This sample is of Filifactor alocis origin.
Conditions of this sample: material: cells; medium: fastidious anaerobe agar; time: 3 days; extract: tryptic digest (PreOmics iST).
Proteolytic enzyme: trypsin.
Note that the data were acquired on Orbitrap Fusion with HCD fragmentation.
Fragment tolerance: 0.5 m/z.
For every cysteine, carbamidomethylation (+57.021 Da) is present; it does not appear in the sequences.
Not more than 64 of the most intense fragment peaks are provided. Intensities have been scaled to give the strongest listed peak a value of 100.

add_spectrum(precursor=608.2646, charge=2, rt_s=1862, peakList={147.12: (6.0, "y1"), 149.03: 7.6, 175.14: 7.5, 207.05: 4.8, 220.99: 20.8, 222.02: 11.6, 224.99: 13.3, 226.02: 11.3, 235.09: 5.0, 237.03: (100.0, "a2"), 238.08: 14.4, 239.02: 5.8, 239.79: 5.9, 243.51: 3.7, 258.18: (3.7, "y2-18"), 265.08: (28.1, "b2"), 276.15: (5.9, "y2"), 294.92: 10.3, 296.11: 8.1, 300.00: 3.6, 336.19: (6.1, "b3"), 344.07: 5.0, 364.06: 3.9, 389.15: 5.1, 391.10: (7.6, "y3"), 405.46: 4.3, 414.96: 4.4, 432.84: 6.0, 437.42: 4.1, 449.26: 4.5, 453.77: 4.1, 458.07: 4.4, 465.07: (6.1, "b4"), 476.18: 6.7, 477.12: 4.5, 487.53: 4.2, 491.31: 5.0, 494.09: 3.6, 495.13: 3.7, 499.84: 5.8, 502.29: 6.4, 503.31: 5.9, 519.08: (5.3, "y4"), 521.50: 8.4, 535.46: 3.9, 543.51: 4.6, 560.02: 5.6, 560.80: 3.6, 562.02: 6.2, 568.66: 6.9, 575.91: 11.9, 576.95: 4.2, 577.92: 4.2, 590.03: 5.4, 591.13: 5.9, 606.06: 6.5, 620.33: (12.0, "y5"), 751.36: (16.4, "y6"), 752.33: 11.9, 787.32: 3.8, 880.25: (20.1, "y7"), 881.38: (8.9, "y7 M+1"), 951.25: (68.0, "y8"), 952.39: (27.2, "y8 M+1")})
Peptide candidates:
* TYAEMTQDEK | 99%
Chemical formula: C50H78N12O21S
Error: +1.7 ppm
Matched intensity: 50%
Backbone bonds with an ion: 8 of 9
Protein: Multifunctional fusion protein (rph, D6GPS1)
Organism: Filifactor alocis
Measured neutral mass: 1214.515 Da